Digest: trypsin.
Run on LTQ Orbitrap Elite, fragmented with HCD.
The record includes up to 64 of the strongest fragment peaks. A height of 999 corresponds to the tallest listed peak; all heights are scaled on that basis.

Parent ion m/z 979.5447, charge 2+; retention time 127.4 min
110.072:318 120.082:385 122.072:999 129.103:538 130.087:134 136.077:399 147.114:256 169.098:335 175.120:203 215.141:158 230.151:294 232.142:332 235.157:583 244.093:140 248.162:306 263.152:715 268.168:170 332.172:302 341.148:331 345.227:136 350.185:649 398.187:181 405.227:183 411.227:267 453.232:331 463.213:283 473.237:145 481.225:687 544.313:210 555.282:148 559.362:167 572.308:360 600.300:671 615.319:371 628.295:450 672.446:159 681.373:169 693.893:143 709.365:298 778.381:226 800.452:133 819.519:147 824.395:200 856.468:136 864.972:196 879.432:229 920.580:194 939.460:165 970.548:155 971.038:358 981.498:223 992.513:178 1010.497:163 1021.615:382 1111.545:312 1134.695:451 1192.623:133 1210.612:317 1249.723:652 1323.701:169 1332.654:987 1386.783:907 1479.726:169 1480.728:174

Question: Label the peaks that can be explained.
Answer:
* 1386.783 = y12
* 1249.723 = y11
* 1134.695 = y10
* 120.082 = imm. F
* 1021.615 = y9
* 572.308 = b5
* 971.038 = precursor-NH3 2+
* 232.142 = y2
* 110.072 = imm. H
* 709.365 = b6
* 230.151 = b2
* 544.313 = a5
* 175.120 = y1
* 824.395 = b7
* 864.972 = y15 2+
* 681.373 = a6
* 559.362 = y5
* 672.446 = y6
* 970.548 = precursor-H2O 2+
* 555.282 = b5-NH3
* 819.519 = y7
* 473.237 = b4
* 693.893 = y12 2+
* 345.227 = y3
* 800.452 = y14 2+

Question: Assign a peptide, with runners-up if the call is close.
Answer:
1. TKENVHDLTTFLTLIGR: 99%
Likely also present: TGEAFMIVTATGDSTFVGR, 2+, precursor 980.48. Ions: y9 939.460, y10 1010.497, y11 1111.545, y12 1210.612, y13 1323.701